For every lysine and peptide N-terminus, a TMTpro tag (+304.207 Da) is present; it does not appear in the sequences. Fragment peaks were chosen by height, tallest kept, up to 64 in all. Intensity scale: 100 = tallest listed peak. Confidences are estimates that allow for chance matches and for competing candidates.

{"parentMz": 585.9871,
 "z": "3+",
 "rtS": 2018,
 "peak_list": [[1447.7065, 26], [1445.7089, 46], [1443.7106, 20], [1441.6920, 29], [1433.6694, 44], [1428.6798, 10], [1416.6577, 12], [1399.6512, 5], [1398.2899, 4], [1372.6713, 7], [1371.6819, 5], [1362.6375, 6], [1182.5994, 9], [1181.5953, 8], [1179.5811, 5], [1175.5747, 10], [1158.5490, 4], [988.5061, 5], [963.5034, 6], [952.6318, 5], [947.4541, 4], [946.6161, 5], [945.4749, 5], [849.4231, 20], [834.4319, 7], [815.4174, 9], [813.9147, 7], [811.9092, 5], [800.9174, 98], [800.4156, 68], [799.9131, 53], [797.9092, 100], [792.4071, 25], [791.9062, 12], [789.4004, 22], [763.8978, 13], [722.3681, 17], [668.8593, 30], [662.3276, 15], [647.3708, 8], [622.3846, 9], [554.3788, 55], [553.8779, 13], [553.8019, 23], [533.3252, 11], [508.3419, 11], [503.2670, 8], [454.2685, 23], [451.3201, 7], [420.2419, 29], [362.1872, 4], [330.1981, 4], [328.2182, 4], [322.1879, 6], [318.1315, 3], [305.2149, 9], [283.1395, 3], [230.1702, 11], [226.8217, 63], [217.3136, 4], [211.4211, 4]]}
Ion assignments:
  305.2149 whole tag
  420.2419 b1
  451.3201 y1
  454.2685 y5++
  503.2670 b6++
  508.3419 y2
  533.3252 b2
  622.3846 y3
  647.3708 b3
  668.8593 y9++
  849.4231 b5
  988.5061 b6-NH3
Top hit: DINSDRENGK
Reliability: 90%
Mods: only the fixed ones | Chemical formula: C60[13C]14H124N18[15N]4O26 | Calculated mass: 1754.9408 Da | Share of listed intensity explained: 15% | Bonds covered: 8 of 9 | Observed mass: 1754.939 Da | Order taken from the database: S4-D5

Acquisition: Protease: trypsin. The mass spectrometer used for acquisition was Orbitrap Fusion Lumos.